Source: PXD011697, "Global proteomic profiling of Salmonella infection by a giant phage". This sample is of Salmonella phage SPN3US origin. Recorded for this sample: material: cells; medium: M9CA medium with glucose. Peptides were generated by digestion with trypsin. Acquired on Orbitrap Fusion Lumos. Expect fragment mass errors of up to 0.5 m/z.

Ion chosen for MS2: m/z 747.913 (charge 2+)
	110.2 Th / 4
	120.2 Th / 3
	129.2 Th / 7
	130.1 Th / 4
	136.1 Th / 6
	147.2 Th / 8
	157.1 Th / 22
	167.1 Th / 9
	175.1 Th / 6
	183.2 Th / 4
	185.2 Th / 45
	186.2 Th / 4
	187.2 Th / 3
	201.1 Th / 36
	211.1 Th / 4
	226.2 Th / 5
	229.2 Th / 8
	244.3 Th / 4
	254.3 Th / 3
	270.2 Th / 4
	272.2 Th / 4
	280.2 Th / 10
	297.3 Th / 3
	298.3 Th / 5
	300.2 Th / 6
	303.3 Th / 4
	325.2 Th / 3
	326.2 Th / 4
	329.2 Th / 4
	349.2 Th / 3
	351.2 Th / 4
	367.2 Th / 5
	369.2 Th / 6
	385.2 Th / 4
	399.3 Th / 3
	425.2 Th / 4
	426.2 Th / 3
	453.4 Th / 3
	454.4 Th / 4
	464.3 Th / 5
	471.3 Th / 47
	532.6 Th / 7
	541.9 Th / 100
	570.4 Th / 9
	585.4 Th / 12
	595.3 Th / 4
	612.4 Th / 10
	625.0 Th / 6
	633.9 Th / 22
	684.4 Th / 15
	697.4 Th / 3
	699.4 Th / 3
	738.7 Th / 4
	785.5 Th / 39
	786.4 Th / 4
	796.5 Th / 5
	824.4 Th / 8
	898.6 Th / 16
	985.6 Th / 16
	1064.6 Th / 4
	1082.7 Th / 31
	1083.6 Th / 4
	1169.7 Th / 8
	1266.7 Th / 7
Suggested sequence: DIPSPSITNVPAGVK, probability 0.99
Modified residues: none
Share of listed intensity explained: 63%
Backbone bonds with an ion: 11 of 14
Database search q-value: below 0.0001
Order taken from the database: D1-I2, P11-A12, G13-V14
Matched peaks:
- y1-H2O, 129.2
- y1, 147.2
- a2, 201.1
- b2-H2O, 211.1
- a3, 298.3
- y3, 303.3
- b3, 326.2
- a4, 385.2
- y5-H2O, 453.4
- y5-NH3, 454.4
- y5, 471.3
- y11²⁺, 541.9
- y6, 570.4
- y12²⁺, 585.4
- y13²⁺, 633.9
- y7, 684.4
- y8, 785.5
- y8 iso1, 786.4
- y9, 898.6
- y10, 985.6
- y11-H2O, 1064.6
- y11, 1082.7
- y11 iso1, 1083.6
- y12, 1169.7
- y13, 1266.7